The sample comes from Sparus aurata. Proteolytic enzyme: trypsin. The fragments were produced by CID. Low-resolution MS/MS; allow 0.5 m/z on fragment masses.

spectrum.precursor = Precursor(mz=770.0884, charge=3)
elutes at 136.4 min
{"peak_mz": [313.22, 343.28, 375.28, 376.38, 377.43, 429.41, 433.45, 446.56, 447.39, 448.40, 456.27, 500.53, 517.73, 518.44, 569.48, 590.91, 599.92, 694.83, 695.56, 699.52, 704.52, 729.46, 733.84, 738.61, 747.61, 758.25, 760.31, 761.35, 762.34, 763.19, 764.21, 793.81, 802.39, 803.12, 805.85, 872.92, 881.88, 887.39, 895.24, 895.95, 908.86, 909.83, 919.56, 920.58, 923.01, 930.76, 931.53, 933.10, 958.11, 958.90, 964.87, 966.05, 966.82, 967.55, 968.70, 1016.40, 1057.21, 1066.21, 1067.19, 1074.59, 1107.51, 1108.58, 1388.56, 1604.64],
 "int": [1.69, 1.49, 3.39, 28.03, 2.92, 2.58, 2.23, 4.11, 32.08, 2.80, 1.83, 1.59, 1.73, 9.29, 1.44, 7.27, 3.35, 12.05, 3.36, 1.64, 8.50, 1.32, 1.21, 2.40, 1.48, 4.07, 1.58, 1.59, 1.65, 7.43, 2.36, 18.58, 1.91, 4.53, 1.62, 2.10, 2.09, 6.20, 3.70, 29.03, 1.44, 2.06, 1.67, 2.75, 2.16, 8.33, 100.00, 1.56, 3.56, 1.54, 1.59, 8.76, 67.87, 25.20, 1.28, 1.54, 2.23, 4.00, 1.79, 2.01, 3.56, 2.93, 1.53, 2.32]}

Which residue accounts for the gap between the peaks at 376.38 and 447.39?
The gap comes to 71.01. The residue that fits is alanine (A), residue mass 71.04.

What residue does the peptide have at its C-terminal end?
K (lysine).

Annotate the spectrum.
376.38 -> y(1) | 447.39 -> y(2) | 518.44 -> y(3) | 704.52 -> y(4) | 920.58 -> y(6) | 1074.59 -> b(7) | 694.83 -> b(10)++ | 738.61 -> b(11)++ | 803.12 -> b(12)++ | 895.95 -> b(13)++ | 931.53 -> b(14)++ | 966.82 -> b(15)++ | 429.41 -> y(2)-H2O | 793.81 -> b(12)-H2O++ | 958.11 -> b(15)-H2O++ | 377.43 -> y(1) 13C | 448.40 -> y(2) 13C

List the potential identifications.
{"(+229.16)-LIILNDYDQASEWAAK(+229.16)": 0.99}

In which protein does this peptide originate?
Glucosamine-6-phosphate isomerase (GNPDA1, A0A671WXN5), residues 3 to 18.

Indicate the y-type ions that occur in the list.
y1, y2, y3, y4 and y6.

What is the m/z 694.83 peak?
That's b(10)++ at m/z 694.83, in other words the first 10 residues (LIILNDYDQA), charge 2+.

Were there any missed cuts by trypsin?
None.